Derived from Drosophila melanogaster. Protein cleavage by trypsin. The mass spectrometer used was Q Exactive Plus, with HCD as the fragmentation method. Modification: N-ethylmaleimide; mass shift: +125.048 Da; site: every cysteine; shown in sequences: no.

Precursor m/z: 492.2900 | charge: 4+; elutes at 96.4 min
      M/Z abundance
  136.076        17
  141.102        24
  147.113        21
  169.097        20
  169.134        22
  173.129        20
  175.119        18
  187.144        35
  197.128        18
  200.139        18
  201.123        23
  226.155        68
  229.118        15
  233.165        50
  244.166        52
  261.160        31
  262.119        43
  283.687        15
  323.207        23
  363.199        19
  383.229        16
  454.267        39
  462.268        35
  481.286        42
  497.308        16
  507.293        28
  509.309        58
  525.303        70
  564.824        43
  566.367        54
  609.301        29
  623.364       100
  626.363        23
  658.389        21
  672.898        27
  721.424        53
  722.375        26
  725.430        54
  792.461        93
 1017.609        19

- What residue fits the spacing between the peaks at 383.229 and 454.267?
  Measured gap 71.038 versus residue mass 71.037: a match to alanine (A).

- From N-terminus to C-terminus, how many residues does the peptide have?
  19 amino acid residues.

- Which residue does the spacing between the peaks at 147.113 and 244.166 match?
  They sit 97.053 apart, and that matches proline (P) (residue mass 97.053).

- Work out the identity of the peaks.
  141.102 (a2), 147.113 (y1), 169.097 (b2), 169.134 (internal PV-CO), 197.128 (internal PV), 201.123 (internal VE-CO), 226.155 (y2-H2O), 229.118 (internal VE), 244.166 (y2), 283.687 (y5^2), 323.207 (internal PKP), 383.229 (b4), 454.267 (b5), 481.286 (y13^3), 497.308 (a6), 507.293 (b6-H2O), 509.309 (y9^2), 525.303 (b6), 564.824 (y10-H2O^2), 566.367 (y5), 623.364 (y11^2), 672.898 (y12^2), 721.424 (b8), 792.461 (y7), 1017.609 (y9)

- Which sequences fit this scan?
  APTIAAPVVEPKPEPPKPK, 99%

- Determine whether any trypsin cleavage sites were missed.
  Missed cleavages: none.

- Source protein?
  Reticulon-like protein (Rtnl1, E1JHT6), residues 345 to 363 (shared; other genes: 1).

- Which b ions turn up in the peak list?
  b2, b4, b5, b6 and b8.